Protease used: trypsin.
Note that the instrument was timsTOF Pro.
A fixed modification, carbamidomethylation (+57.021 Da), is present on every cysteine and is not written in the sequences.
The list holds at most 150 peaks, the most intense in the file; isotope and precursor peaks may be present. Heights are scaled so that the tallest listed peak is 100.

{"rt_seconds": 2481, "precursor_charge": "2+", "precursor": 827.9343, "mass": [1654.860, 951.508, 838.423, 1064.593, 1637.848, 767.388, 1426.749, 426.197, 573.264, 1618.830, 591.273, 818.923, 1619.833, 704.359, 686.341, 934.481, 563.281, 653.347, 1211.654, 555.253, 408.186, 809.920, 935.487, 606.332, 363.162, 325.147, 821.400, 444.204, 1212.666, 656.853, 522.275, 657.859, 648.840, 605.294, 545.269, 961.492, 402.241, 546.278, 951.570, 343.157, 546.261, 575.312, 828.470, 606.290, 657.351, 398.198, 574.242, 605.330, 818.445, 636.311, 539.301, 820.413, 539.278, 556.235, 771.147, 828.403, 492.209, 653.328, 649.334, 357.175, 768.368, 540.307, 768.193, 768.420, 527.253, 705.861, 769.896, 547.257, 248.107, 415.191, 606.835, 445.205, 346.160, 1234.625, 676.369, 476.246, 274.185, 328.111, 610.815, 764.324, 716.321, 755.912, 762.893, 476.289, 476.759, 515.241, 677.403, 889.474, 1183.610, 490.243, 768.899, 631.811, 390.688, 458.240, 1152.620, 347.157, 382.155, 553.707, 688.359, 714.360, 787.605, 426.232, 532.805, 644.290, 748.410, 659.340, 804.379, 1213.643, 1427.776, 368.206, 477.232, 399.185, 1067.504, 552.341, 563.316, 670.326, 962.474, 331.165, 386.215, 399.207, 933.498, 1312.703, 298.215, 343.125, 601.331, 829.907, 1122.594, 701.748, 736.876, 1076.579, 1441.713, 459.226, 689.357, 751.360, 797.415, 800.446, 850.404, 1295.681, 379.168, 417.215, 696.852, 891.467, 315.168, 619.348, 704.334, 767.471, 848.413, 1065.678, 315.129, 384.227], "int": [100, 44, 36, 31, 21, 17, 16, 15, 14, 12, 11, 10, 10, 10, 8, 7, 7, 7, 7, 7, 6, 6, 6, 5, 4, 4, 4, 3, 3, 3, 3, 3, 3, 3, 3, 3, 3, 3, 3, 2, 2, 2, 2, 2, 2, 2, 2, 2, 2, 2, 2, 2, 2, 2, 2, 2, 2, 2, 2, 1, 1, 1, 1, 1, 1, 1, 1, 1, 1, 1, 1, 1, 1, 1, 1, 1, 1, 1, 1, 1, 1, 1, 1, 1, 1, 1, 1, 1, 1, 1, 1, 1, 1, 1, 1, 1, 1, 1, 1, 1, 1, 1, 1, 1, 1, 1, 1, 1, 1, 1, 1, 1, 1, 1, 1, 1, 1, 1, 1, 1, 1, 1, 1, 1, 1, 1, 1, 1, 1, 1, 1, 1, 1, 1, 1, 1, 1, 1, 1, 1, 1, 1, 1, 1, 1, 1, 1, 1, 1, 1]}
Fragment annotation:
274.185	y2 +VR
402.241	y3 +Q
539.301	y4 +H
653.347	y5 +N
767.388	y6 +N
838.423	y7 +A
951.508	y8 +L
1064.593	y9 +I
532.805	y9(2+)
1211.654	y10 +F
606.332	y10(2+)
1312.703	y11 +T
656.853	y11(2+)
1426.749	y12 +N
343.157	b3 +EVN
444.204	b4 +T
591.273	b5 +F
704.359	b6 +I
522.275	y4-NH3
636.311	y5-NH3
821.400	y7-NH3
934.481	y8-NH3
1295.681	y11-NH3
325.147	b3-H2O
426.197	b4-H2O
573.264	b5-H2O
574.242	b5-NH3
686.341	b6-H2O
315.168	a3
563.281	a5
818.923	precursor-H2O(2+)
1654.860	precursor
363.162	int(NTF)
476.246	int(NTFI)
445.205	b4 iso1
606.835	y10(2+) iso1
657.351	y11(2+) iso1
657.859	y11(2+) iso2
935.487	y8-NH3 iso1
1212.666	y10 iso1
First choice: EVNTFILANNHQVR (confidence 99%)
Formula: C72H115N23O22; Precursor error: -2.8 ppm; Share of listed intensity explained: 69%; Precursor neutral mass: 1653.854 Da; Residues whose order the peaks leave open: E1-V2, V13-R14